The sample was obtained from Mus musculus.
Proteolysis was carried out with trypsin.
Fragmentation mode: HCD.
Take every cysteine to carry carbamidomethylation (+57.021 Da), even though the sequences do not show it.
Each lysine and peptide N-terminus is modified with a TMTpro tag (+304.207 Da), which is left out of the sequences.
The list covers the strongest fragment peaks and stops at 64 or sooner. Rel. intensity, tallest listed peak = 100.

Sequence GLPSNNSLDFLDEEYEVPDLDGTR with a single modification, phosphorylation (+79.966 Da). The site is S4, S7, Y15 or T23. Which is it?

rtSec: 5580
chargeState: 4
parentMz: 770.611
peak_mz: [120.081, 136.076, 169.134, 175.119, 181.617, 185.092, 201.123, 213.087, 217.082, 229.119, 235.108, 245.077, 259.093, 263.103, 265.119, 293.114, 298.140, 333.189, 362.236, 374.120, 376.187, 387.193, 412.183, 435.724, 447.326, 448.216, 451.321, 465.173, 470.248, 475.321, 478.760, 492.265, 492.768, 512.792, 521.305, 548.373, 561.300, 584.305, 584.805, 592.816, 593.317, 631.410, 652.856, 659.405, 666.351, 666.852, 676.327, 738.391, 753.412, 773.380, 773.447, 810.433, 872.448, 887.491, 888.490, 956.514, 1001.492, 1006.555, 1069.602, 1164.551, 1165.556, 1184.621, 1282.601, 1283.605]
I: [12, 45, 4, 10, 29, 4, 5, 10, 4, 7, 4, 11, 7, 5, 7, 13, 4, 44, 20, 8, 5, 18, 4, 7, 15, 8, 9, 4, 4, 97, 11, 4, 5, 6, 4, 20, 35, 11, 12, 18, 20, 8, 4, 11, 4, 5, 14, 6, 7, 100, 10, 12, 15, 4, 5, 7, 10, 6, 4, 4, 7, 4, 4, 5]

The modification is assigned to S7: GLPSNNS[+79.9663]LDFLDEEYEVPDLDGTR. S7 accounts for b4 at 659.405, b5 at 773.447 and b6 at 887.491, which S4 cannot do. The site that agrees with y10 at 1164.551 and b9 at 1282.601 is S7 and not Y15. S7 accounts for y3 at 333.189, y5 at 561.300 and y7 at 773.380, which T23 cannot do.

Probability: 99%
Matched peaks: 120.08 [immonium F] | 136.08 [immonium Y] | 175.12 [y1] | 185.09 [internal PS] | 201.12 [internal LD-28] | 213.09 [internal PD] | 217.08 [internal DE-28] | 229.12 [internal LD] | 235.11 [internal DF-28] | 245.08 [internal DE] | 259.09 [internal EE] | 263.10 [internal DF] | 265.12 [internal EY-28] | 293.11 [internal EY] | 333.19 [y3] | 362.24 [b1] | 374.12 [internal DEE] | 376.19 [internal LDF] | 387.19 [y7^2] | 447.33 [a2] | 448.22 [y4] | 475.32 [b2] | 561.30 [y5] | 631.41 [a4] | 659.41 [b4] | 676.33 [y6] | 773.38 [y7] | 773.45 [b5] | 872.45 [y8] | 887.49 [b6] | 888.49 [b6 isotope] | 956.51 [b7-98] | 1001.49 [y9] | 1069.60 [b8-98] | 1164.55 [y10] | 1184.62 [b9-98] | 1282.60 [b9] | 1283.61 [b9 isotope]